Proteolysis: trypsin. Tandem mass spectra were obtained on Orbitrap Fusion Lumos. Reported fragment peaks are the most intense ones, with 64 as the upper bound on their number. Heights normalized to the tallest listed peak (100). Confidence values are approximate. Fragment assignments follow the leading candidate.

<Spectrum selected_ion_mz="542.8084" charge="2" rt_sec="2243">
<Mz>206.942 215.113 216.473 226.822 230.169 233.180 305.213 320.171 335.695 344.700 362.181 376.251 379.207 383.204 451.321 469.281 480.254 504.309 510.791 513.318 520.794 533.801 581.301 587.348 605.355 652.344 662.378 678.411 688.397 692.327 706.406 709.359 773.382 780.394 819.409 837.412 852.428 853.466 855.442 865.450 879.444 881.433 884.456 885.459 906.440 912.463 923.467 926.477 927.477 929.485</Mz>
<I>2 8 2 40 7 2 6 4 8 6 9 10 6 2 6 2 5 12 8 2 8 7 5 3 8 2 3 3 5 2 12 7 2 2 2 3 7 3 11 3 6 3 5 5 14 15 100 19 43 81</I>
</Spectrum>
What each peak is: y3 +FGR (379.207), y4 +T (480.254), y5 +T (581.301), y6 +Q (709.359), b1 +(+304.21)-A (376.251), b2 +Q (504.309), b3 +T (605.355), b4 +T (706.406), b5 +F (853.466), y2-NH3 (215.113), y3-NH3 (362.181), y6-NH3 (692.327), b3-H2O (587.348), b4-H2O (688.397), a4 (678.411), precursor-H2O++ (533.801), whole tag (305.213)
Possible identities:
1. (+304.21)-AQTTFGR	99%
Mods: a TMTpro tag on the N-terminus
Chemical formula: C41[13C]7H78N12[15N]2O14
Calculated mass: 1083.5997 Da
Error: +2.3 ppm
Backbone bonds with an ion: 5 of 6
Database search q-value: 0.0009
Neutral mass: 1083.602 Da
Stretches of unproven order: G6-R7